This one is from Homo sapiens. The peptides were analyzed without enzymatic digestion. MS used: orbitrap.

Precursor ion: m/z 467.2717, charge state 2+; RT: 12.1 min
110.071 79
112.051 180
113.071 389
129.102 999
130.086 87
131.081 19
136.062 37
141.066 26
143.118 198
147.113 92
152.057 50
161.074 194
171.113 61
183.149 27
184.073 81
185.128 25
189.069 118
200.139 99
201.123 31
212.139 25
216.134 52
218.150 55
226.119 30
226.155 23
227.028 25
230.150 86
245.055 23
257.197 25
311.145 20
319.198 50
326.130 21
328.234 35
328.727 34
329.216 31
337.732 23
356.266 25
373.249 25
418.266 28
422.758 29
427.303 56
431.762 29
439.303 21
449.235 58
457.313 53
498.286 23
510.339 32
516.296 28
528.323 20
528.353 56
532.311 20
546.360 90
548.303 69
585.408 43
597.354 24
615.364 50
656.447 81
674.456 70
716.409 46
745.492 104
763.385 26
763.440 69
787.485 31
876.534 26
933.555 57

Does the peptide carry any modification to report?
No reportable modification.

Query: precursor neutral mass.
932.529 Da = 2 × (m/z − 1.00728).

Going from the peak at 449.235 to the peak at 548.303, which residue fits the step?
With a residue mass of 99.068, valine (V) matches the gap of 99.068.

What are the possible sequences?
* AVSKVSTNK (99%)

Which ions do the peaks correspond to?
m/z 147.113: y1
m/z 449.235: y4
m/z 548.303: y5
m/z 171.113: b2
m/z 129.102: y1-H2O
m/z 130.086: y1-NH3
m/z 143.118: a2
m/z 230.150: a3
Likely also present: GMAKKVTKA [z=2] - b2 189.069, y2 218.150, y3 319.198, y4 418.266, b5 516.296, y5 546.360, b6 615.364, y6 674.456, b7 716.409, y7 745.492, y8 876.534